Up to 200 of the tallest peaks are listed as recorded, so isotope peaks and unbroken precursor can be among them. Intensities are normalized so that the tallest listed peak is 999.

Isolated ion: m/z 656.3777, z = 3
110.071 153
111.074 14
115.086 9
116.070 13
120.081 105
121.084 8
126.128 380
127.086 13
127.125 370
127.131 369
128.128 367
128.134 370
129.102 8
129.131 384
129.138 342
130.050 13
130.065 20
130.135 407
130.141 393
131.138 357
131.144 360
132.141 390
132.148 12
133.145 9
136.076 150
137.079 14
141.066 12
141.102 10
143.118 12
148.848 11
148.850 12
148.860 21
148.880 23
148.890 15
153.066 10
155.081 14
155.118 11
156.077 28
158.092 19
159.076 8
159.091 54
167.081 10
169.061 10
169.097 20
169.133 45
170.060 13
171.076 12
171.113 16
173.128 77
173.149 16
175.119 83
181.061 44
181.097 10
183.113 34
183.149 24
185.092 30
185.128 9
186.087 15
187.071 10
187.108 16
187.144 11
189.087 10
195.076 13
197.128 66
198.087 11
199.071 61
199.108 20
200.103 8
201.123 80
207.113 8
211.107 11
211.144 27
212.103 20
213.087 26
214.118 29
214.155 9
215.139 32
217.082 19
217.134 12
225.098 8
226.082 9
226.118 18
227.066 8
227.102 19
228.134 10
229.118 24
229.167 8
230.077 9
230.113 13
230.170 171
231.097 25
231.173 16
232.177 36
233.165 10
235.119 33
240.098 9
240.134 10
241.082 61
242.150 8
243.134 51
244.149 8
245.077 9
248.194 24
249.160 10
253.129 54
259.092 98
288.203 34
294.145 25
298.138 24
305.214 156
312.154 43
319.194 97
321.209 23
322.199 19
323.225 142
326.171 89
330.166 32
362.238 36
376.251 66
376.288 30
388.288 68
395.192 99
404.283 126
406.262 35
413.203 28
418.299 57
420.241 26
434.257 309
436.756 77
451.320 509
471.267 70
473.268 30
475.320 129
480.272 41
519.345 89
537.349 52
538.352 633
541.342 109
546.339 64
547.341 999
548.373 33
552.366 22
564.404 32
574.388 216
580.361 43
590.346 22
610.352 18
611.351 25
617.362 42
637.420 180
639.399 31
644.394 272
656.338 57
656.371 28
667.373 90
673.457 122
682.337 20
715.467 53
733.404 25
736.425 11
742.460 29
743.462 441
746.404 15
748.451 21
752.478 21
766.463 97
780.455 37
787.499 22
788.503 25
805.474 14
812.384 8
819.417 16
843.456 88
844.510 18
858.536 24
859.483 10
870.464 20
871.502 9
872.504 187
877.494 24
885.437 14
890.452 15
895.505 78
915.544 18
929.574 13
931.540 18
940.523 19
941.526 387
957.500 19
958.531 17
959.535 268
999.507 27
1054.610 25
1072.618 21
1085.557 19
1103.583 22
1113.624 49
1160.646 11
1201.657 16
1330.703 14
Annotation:
  451.320 y1 +K[+304.2071]
  538.352 y2 +S
  637.420 y3 +V
  766.463 y4 +E
  895.505 y5 +E
  434.257 b1 +[+304.2071]-E
  547.341 b2 +I
  644.394 b3 +P
  743.462 b4 +V
  872.504 b5 +E
  959.535 b6 +S
  1072.618 b7 +I
  1201.657 b8 +E
  1330.703 b9 +E
  748.451 y4-H2O
  877.494 y5-H2O
  941.526 b6-H2O
  1054.610 b7-H2O
  406.262 a1
  519.345 a2
  715.467 a4
  844.510 a5
  931.540 a6
  169.097 VS-H2O internal
  169.133 PV-CO internal
  173.128 SI-CO internal
  183.113 SI-H2O internal
  183.149 IP-CO internal
  187.108 VS internal
  189.087 ES-CO internal
  197.128 PV internal
  199.071 ES-H2O internal
  201.123 SI internal
  211.107 VE-H2O internal
  211.144 IP internal
  215.139 IE-CO internal
  217.082 ES internal
  229.118 VE internal
  231.097 EE-CO internal
  241.082 EE-H2O internal
  243.134 IE internal
  259.092 EE internal
  312.154 ESI-H2O internal
  326.171 PVE internal
  330.166 ESI internal
  413.203 PVES internal
  305.214 intact tag
  126.128 reporter
  127.125 reporter
  127.131 reporter
  128.128 reporter
  128.134 reporter
  129.131 reporter
  129.138 reporter
  130.135 reporter
  130.141 reporter
  131.138 reporter
  131.144 reporter
  132.141 reporter
  132.148 reporter
  133.145 reporter
Suggested sequence: [+304.2071]-EIPVESIEEVSK[+304.2071] (99%)
PTMs: a TMTpro tag on the N-terminus and a TMTpro tag on K12; Elemental formula: C75[13C]14H149N15[15N]4O29; Bond coverage: 11 of 11; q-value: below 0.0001; Protein: Protein O-GlcNAcase (Oga, Q9EQQ9); Precursor neutral mass: 1966.111 Da

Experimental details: Sample organism: Mus musculus. Recorded for this sample: material: chondrocytes; extract: total protein (unenriched); fraction: 05. Cleaved with trypsin. Mass spectrometer: Orbitrap Fusion Lumos.